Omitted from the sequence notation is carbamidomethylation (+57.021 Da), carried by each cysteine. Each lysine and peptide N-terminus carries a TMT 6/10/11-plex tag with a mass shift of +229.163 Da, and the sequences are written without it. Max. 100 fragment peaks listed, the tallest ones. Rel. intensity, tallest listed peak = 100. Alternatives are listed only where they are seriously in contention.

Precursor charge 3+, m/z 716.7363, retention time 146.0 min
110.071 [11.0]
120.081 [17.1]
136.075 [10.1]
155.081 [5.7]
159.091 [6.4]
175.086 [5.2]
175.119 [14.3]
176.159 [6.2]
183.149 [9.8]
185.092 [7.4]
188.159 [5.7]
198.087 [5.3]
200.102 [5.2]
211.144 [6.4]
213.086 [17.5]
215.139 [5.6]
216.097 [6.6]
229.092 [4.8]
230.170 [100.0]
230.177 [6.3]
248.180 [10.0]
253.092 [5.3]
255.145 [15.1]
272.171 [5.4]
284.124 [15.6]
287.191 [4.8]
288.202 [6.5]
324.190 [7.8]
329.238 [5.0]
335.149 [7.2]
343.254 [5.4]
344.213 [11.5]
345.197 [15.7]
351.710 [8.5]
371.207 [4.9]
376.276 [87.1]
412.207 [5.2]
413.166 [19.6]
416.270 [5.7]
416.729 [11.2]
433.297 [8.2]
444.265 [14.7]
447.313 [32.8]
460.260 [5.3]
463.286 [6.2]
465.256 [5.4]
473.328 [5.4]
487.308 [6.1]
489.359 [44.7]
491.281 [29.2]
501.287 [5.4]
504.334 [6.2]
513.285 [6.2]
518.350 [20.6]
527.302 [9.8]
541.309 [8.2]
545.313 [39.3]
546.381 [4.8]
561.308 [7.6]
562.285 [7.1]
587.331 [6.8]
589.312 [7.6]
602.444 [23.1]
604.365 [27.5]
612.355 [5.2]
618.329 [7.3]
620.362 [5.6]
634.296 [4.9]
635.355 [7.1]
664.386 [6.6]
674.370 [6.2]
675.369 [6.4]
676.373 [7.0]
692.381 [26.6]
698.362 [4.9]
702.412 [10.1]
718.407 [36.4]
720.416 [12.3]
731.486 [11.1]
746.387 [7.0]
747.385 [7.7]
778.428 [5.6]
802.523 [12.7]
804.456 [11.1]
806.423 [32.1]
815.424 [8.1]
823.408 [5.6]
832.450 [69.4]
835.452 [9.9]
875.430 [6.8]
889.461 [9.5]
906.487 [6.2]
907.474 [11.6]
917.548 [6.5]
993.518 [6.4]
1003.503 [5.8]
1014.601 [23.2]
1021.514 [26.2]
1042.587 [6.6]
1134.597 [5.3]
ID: DVTFNTNLPDAEILK
Match probability: 99%
Modified residues: only the fixed ones | Monoisotopic mass: 2147.1880 Da | Mass error: -0.4 ppm | Backbone bonds with an ion: 14 of 14 | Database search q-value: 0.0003 | Order not shown by the fragments: none
Peak annotations: 230.170 intact tag; 376.276 y1; 489.359 y2; 545.313 b3; 806.423 b5; 692.381 b4; 1021.514 b7; 1014.601 y7; 602.444 y3; 413.166 int PDAE; 120.081 imm. F; 345.197 b1; 284.124 int PDA; 444.265 b2; 802.523 y5; 907.474 b6; 731.486 y4; 527.302 b3-H2O; 889.461 b6-H2O; 664.386 a4; 917.548 y6; 993.518 a7; 674.370 b4-H2O; 1003.503 b7-H2O; 416.270 a2; 778.428 a5; 1134.597 b8
Looks chimeric with: TETGQELECLQDHLDDLAVECR, charge 4, m/z 715.84; its peaks: 175.119 y1; 335.149 y2; 460.260 b2; 561.308 b3; 618.329 b4; 634.296 y5; 746.387 b5; 747.385 y6; 875.430 b6

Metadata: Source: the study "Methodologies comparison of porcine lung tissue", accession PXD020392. This sample is of Sus scrofa domesticus origin. Experimental condition: material: lung tissue; tmt mix: control and hydrogen sulfide inhalation lung samples; fraction: fraction 4. Proteins were proteolysed with trypsin. Which instrument and fragmentation? Orbitrap Fusion Lumos and HCD.